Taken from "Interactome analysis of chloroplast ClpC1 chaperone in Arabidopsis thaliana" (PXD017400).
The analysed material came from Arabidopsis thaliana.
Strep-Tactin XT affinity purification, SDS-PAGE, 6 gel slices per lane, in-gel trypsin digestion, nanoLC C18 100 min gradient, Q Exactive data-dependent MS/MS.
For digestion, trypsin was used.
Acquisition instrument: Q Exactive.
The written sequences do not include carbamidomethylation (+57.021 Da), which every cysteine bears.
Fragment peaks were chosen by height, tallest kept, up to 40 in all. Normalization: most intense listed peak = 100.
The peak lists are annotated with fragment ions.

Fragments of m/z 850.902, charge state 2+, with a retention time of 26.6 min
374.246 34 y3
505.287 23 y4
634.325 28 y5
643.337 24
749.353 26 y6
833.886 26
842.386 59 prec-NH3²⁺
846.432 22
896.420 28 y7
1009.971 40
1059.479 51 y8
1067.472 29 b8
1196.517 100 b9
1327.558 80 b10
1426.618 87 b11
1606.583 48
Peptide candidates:
  KQEQQYFDEMVQK (0.99)
Modifications: none; Elemental formula: C74H113N19O25S; Theoretical neutral mass: 1699.7876 Da; Bond coverage: 7 of 12; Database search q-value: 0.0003; Neutral mass: 1699.789 Da; Order not shown by the fragments: K1-Q5, Q12-K13